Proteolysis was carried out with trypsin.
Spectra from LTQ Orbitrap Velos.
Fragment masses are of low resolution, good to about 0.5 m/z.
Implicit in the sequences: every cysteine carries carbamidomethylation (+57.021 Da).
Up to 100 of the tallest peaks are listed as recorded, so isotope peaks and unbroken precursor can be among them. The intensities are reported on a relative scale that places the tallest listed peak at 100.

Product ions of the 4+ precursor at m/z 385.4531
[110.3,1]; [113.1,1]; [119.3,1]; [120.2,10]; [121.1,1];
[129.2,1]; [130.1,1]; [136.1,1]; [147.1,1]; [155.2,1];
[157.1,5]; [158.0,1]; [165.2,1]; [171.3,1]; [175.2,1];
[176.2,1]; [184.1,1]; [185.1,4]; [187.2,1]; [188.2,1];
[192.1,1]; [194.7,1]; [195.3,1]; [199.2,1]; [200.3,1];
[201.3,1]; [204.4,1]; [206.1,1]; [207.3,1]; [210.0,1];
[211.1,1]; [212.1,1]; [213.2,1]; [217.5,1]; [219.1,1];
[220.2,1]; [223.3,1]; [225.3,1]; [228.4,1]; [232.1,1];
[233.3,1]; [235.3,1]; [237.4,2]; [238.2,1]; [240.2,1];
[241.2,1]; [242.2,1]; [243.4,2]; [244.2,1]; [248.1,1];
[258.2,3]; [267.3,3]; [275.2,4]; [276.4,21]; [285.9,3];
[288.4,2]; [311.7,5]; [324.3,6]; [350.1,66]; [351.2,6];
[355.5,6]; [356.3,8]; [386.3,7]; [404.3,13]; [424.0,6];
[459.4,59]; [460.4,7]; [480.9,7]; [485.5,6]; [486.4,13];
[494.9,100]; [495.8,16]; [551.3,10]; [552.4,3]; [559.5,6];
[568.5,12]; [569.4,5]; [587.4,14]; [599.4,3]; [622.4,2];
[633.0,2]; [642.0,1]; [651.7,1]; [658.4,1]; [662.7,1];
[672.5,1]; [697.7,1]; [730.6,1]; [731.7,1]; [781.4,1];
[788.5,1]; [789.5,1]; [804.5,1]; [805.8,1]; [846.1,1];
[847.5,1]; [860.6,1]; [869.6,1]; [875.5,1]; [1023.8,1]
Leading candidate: KMKDTELAAFEQK (confident, 99%)
Modified residues: none
Elemental formula: C67H111N17O22S
Error: +1.5 ppm
Bond coverage: 5 of 12
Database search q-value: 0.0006
Precursor neutral mass: 1537.783 Da
Order not shown by the fragments: K1-L7, Q12-K13
Assignments:
* 275.2 = y2+ +QK
* 404.3 = y3+ +E
* 551.3 = y4+ +F
* 276.4 = y4++
* 311.7 = y5++ +A
* 424.0 = b7++
* 459.4 = b8++ +A
* 494.9 = b9++ +A
* 568.5 = b10++ +F
* 258.2 = y2-NH3+
* 587.4 = b5-NH3+
* 559.5 = b10-H2O++
* 120.2 = F immonium
* 552.4 = y4+ M+1